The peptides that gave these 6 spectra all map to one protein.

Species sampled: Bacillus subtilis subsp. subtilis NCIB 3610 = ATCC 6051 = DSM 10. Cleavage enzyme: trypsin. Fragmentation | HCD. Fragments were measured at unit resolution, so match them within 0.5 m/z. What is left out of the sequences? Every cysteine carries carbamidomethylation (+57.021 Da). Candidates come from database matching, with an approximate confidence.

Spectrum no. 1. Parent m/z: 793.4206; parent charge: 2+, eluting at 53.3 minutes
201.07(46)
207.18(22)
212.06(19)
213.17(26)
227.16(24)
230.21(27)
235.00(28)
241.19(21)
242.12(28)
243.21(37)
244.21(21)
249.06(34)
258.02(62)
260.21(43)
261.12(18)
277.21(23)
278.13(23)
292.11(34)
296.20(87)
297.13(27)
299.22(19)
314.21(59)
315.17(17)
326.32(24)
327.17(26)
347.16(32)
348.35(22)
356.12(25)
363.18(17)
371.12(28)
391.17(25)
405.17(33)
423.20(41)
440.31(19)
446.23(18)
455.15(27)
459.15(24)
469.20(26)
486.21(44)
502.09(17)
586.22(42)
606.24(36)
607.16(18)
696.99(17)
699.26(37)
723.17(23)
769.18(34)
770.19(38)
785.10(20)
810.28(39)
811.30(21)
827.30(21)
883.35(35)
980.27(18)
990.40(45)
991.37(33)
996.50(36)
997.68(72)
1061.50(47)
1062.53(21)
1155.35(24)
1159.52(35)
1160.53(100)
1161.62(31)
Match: ISILYNLYCGELK (confident, 99%)
Fragment assignments: 296.20 [b3-H2O], 314.21 [b3], 201.07 [b2], 260.21 [y2], 996.50 [y8], 606.24 [y5], 1159.52 [y9], 769.18 [y6], 371.12 [y3-H2O], 242.12 [y2-H2O], 607.16 [y5 13C], 446.23 [y4]

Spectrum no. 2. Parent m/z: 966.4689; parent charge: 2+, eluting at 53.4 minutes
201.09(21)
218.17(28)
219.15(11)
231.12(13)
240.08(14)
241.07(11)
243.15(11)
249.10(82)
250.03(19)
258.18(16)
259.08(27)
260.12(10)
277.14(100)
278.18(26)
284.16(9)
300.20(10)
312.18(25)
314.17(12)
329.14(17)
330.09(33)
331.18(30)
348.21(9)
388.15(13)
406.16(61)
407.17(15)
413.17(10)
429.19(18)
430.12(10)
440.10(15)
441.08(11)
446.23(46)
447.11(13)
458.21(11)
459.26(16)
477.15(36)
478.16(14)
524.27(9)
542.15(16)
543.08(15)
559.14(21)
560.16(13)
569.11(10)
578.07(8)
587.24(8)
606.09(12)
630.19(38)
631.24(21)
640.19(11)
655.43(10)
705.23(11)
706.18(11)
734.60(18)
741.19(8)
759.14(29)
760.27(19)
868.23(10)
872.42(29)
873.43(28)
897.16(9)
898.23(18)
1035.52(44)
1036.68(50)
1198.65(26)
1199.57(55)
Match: FEEAEQYYLEAIDIAK (confident, 99%)
Fragment assignments: 277.14 [b2], 249.10 [a2], 406.16 [b3], 446.23 [y4], 1035.52 [y9], 630.19 [y6], 477.15 [b4], 759.14 [y7], 872.42 [y8], 218.17 [y2], 259.08 [b2-H2O], 1198.65 [y10], 559.14 [y5], 201.09 [y2-NH3], 429.19 [y4-NH3], 459.26 [b4-H2O], 407.17 [b3 13C], 478.16 [b4 13C], 388.15 [b3-H2O], 447.11 [y4 13C], 606.09 [b5], 314.17 [y3-NH3], 897.16 [b7]

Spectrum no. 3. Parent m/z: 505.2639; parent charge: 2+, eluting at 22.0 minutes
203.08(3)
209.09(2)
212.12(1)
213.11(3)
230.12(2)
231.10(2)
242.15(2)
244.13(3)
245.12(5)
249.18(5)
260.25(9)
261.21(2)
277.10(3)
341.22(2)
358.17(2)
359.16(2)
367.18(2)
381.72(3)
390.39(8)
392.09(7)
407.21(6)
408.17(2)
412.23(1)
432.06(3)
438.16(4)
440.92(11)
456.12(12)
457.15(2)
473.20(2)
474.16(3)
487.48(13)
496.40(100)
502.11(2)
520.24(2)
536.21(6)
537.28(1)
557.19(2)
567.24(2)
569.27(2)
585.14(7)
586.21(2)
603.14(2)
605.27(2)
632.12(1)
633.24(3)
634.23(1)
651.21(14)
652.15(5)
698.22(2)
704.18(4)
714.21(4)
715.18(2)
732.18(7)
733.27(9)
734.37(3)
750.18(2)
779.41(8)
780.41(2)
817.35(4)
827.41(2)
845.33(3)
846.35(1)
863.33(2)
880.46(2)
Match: ETKDEFLK (confident, 99%)
Fragment assignments: 496.40 [prec-H2O 2+], 651.21 [y5], 456.12 [b4-H2O], 440.92 [y7 2+], 260.25 [y2], 733.27 [b6-NH3], 390.39 [y6 2+], 779.41 [y6], 585.14 [b5-H2O], 732.18 [b6-H2O], 536.21 [y4], 407.21 [y3], 652.15 [y5 13C], 633.24 [y5-H2O], 203.08 [a2], 734.37 [b6-NH3 13C], 845.33 [b7-H2O], 213.11 [b2-H2O], 474.16 [b4], 780.41 [y6 13C], 231.10 [b2], 359.16 [b3], 341.22 [b3-H2O], 880.46 [y7], 603.14 [b5], 750.18 [b6], 408.17 [y3 13C], 537.28 [y4 13C]

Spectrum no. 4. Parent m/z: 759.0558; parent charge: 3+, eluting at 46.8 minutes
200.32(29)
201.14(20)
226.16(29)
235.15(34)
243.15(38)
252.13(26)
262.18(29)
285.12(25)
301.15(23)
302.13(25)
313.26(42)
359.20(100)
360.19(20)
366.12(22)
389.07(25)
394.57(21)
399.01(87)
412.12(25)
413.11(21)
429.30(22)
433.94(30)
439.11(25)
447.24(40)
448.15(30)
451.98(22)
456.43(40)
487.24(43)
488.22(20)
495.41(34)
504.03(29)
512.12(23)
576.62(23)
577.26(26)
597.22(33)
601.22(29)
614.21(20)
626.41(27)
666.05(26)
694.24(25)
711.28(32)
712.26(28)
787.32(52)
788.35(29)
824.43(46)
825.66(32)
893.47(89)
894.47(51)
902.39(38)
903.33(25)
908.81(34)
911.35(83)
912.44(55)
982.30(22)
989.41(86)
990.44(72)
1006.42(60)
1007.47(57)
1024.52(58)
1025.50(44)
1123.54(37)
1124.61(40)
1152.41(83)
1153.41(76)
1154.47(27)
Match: AQLFHNLSIVYSDWNKPDK (confident, 99%)
Fragment assignments: 359.20 [y3], 893.47 [b8-H2O], 989.41 [y8], 1152.41 [y9], 911.35 [b8], 1153.41 [y9 13C], 1024.52 [b9], 912.44 [b8 13C], 787.32 [y6], 894.47 [b8-H2O 13C], 824.43 [b7], 1025.50 [b9 13C], 487.24 [y4], 313.26 [b3], 456.43 [b8 2+], 902.39 [y7], 1123.54 [b10], 495.41 [y8 2+], 908.81 [y15 2+], 597.22 [b5], 711.28 [b6], 788.35 [y6 13C], 601.22 [y5], 262.18 [y2], 626.41 [y10 2+], 577.26 [y9 2+], 694.24 [b6-NH3], 285.12 [a3], 903.33 [y7 13C], 301.15 [y5 2+], 982.30 [y16 2+], 360.19 [y3 13C]

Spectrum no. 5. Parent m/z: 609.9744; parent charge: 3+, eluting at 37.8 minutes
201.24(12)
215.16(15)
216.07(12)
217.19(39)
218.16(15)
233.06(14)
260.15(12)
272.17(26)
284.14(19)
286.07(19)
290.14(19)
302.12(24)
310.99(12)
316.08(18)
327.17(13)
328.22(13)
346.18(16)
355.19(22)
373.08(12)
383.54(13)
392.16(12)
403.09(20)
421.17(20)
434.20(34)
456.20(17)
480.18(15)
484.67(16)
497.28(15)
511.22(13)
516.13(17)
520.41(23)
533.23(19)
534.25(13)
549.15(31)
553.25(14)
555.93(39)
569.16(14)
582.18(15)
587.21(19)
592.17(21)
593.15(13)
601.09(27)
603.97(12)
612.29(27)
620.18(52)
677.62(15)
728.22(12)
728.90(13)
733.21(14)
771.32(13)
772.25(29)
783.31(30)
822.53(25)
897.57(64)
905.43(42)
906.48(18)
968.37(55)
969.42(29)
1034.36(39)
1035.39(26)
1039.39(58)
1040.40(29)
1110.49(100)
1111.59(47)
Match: LATSTMIAAANYADMKR (confident, 99%)
Fragment assignments: 1110.49 [y10], 1039.39 [y9], 968.37 [y8], 620.18 [y5], 1111.59 [y10 13C], 555.93 [y10 2+], 434.20 [y3], 549.15 [y4], 783.31 [y6], 969.42 [y8 13C], 1040.40 [y9 13C], 612.29 [y11 2+], 822.53 [y15 2+], 520.41 [y9 2+], 286.07 [b3], 587.21 [b6-H2O], 456.20 [b5-H2O], 484.67 [y8 2+], 771.32 [b8-H2O], 728.22 [y13 2+], 373.08 [b4], 392.16 [y6 2+]

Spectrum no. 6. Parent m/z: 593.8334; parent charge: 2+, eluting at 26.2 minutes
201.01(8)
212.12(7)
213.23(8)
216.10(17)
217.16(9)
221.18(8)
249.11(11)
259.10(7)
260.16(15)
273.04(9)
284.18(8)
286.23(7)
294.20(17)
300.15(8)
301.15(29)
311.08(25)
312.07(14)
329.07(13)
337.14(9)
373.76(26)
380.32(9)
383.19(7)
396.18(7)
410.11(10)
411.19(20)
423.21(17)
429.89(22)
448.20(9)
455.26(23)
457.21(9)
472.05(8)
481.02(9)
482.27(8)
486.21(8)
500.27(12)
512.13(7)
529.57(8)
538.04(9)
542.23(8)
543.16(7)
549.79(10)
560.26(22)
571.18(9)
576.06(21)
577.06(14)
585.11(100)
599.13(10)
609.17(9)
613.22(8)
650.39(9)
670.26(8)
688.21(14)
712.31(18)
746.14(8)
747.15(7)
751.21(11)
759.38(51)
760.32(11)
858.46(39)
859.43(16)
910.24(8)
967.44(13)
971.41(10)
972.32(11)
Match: QSIVAQHYIK (confident, 99%)
Fragment assignments: 585.11 [prec-H2O 2+], 759.38 [y6], 858.46 [y7], 301.15 [a3], 311.08 [b3-H2O], 429.89 [y7 2+], 560.26 [y4], 411.19 [b4-NH3], 216.10 [b2], 423.21 [y3], 859.43 [y7 13C], 260.16 [y2], 688.21 [y5], 329.07 [b3], 760.32 [y6 13C], 410.11 [b4-H2O], 971.41 [y8], 380.32 [y6 2+], 486.21 [y8 2+], 542.23 [y4-H2O]

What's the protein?
Regulatory protein RapK (rapK, O34930).

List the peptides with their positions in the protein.
QSIVAQHYIK (149-158), LATSTMIAAANYADMKR (174-190), FEEAEQYYLEAIDIAK (191-206), ETKDEFLK (207-214), AQLFHNLSIVYSDWNKPDK (215-233), ISILYNLYCGELK (296-308).

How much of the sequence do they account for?
Out of 371 residues, 83; that is 22%.